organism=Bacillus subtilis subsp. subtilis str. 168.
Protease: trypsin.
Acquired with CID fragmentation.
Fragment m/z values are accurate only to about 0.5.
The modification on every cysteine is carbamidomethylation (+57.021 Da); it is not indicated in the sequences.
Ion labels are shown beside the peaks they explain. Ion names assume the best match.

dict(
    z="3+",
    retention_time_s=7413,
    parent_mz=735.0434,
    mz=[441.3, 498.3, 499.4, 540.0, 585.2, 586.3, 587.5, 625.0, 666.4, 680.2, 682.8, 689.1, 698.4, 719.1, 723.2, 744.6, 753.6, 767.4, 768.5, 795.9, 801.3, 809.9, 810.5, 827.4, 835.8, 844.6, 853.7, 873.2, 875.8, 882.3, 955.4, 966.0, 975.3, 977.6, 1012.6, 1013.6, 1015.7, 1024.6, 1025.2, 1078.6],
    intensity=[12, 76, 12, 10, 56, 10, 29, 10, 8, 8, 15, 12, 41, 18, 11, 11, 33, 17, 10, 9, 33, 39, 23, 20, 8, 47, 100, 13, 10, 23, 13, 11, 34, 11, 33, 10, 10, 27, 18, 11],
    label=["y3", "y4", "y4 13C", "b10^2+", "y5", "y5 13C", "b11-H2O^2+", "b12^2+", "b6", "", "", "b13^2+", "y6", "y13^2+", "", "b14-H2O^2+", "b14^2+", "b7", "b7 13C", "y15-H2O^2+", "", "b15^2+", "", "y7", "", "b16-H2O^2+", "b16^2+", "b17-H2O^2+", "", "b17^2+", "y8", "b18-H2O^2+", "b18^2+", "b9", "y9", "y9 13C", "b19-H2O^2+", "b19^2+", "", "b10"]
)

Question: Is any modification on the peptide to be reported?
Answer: Modifications to report: none.

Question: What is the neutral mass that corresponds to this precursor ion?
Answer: Multiplying (m/z − 1.00728) by 3 gives a neutral mass of 2202.108 Da.

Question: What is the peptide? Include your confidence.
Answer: THLQDATPLTLGQEISGWVH
Match probability: 99%

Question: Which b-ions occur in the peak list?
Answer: b6, b7, b9, b10, b12, b13, b14, b15, b16, b17, b18 and b19.

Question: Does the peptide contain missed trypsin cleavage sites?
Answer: None present.